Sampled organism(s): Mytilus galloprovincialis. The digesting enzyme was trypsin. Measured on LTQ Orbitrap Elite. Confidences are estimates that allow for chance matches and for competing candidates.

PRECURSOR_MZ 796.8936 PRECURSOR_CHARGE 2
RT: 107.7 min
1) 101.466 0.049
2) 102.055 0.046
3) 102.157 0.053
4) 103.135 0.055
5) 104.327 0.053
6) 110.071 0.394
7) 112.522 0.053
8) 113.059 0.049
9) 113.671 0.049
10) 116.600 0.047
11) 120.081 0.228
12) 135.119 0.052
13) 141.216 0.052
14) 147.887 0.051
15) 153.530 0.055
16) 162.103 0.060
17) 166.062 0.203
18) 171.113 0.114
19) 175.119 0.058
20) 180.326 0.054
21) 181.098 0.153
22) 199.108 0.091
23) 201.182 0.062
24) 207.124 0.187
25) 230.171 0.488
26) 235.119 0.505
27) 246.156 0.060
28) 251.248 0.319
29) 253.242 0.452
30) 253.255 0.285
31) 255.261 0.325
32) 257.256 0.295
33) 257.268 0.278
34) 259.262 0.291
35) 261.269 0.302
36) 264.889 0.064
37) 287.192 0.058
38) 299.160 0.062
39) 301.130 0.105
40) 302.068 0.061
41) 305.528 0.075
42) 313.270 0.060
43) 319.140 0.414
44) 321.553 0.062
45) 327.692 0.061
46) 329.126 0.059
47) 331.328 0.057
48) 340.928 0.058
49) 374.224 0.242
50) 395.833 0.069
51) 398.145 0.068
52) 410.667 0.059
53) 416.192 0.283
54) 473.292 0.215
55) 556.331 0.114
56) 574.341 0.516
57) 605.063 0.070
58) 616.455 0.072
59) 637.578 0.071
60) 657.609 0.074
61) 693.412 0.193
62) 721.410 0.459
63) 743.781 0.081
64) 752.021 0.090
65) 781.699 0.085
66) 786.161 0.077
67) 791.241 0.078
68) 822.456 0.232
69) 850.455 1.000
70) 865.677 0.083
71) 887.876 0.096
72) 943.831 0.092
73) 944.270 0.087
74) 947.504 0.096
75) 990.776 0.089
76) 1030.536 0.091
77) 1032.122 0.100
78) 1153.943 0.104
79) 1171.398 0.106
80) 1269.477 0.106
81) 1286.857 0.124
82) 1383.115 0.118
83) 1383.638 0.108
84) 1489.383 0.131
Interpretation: (+229.16)-GSVTFEPTEPHY (99%)
Mods: a TMT 6/10/11-plex tag on the N-terminus
Chemical formula: C70[13C]4H106N15[15N]O23
Monoisotopic mass: 1591.7721 Da
Precursor mass error: +0.3 ppm
Matched intensity: 41%
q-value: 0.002
Source protein: U3 small nucleolar RNA-associated protein 19 (MGAL_10B074405, A0A8B6CMH0)
Species: Mytilus galloprovincialis
Termini: one end was not made by the enzyme
Residues whose order the peaks leave open: T8-E9, H11-Y12
Fragment annotation:
  102.06 E immonium
  110.07 H immonium
  120.08 F immonium
  230.17 intact tag
  287.19 b1
  301.13 y2-H2O
  319.14 y2
  374.22 b2
  416.19 y3
  473.29 b3
  556.33 b4-H2O
  574.34 b4
  693.41 a5
  721.41 b5
  822.46 a6
  850.46 b6
  947.50 b7
  1030.54 b8-H2O